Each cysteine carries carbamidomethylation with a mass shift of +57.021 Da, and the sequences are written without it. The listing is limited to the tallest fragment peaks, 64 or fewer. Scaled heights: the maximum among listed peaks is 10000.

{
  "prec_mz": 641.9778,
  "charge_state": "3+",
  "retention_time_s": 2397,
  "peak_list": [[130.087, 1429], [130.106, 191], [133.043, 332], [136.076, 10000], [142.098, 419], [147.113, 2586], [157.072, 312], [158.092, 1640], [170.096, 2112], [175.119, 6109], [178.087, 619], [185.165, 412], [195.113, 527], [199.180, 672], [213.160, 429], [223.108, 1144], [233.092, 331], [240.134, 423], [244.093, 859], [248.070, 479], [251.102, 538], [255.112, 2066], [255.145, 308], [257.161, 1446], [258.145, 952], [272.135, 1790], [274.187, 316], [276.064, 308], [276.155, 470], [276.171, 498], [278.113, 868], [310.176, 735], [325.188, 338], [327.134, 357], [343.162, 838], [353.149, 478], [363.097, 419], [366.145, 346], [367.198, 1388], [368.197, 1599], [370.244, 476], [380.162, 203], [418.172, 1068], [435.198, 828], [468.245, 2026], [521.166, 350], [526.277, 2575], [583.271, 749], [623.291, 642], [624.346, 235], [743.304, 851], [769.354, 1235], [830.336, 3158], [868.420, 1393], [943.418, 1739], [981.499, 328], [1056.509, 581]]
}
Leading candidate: YSFKDQVLISCDTGYK
Match probability: 0.99
Modifications: only the fixed ones; Calculated mass: 1922.9084 Da; Mass error: +1.6 ppm; Share of listed intensity explained: 53%; Bonds covered: 11 of 15; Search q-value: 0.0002; Protein's organism: Equus caballus; Precursor neutral mass: 1922.912 Da
Fragment assignments: {"147.113": "y1", "310.176": "y2", "367.198": "y3", "468.245": "y4", "583.271": "y5", "743.304": "y6", "830.336": "y7", "943.418": "y8", "1056.509": "y9", "251.102": "b2", "769.354": "b6", "868.420": "b7", "981.499": "b8", "130.087": "y1-NH3", "233.092": "b2-H2O", "380.162": "b3-H2O", "223.108": "a2", "185.165": "internal VL-CO", "213.160": "internal VL", "244.093": "internal DQ", "248.070": "internal SC", "276.064": "internal CD", "276.171": "internal FK", "343.162": "internal DQV", "363.097": "internal SCD", "133.043": "imm. C(cam)", "136.076": "imm. Y"}

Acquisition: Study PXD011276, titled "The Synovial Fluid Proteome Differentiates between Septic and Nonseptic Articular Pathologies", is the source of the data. The sample was prepared from Equus caballus. Sample conditions: material: synovial fluid; health: osteoarthritis; extract: ProteoMiner low-abundance protein enrichment, on-bead tryptic digest. Protease used: trypsin. Instrument for these spectra: Q Exactive.